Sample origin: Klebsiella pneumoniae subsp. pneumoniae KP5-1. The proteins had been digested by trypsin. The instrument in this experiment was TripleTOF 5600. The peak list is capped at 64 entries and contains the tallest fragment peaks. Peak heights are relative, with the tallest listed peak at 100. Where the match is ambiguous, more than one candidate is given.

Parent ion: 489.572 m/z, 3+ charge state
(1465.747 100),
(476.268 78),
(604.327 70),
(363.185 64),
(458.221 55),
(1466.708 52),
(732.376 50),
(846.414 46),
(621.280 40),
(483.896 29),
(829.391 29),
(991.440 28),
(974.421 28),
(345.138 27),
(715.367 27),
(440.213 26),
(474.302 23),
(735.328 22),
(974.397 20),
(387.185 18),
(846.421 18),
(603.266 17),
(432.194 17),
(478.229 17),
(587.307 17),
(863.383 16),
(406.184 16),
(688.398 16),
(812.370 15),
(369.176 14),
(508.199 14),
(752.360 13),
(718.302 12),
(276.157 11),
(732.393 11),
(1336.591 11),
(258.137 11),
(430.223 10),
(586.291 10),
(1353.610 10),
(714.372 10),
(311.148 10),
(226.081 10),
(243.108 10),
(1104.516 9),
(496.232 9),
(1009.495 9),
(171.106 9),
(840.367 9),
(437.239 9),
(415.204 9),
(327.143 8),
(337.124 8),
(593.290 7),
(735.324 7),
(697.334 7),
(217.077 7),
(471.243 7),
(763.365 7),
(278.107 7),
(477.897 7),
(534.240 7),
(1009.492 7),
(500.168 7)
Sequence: IGSEAYNQQLSEK
Chance of being right: 99%
PTMs: none; Molecular formula: C62H99N17O24; Monoisotopic mass: 1465.7049 Da; Share of listed intensity explained: 64%; Bonds covered: 11 of 12; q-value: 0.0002; Observed mass: 1465.694 Da; Order not shown by the fragments: E12-K13
Peaks accounted for: 276.157 (y(2)), 363.185 (y(3)), 476.268 (y(4)), 604.327 (y(5)), 732.393 (y(6)), 846.421 (y(7)), 1009.495 (y(8)), 1353.610 (y(12)), 171.106 (b(2)), 258.137 (b(3)), 387.185 (b(4)), 458.221 (b(5)), 621.280 (b(6)), 735.328 (b(7)), 863.383 (b(8)), 991.440 (b(9)), 1104.516 (b(10)), 587.307 (y(5)-17), 714.372 (y(6)-18), 715.367 (y(6)-17), 829.391 (y(7)-17), 415.204 (y(7)-17^2), 496.232 (y(8)-18^2), 1336.591 (y(12)-17), 369.176 (b(4)-18), 440.213 (b(5)-18), 603.266 (b(6)-18), 718.302 (b(7)-17), 974.421 (b(9)-17), 430.223 (a(5)), 593.290 (a(6)), 483.896 (p-17^3), 1466.708 (p), 217.077 (int(SE)), 243.108 (int(NQ)), 278.107 (int(YN)), 345.138 (int(GSEA))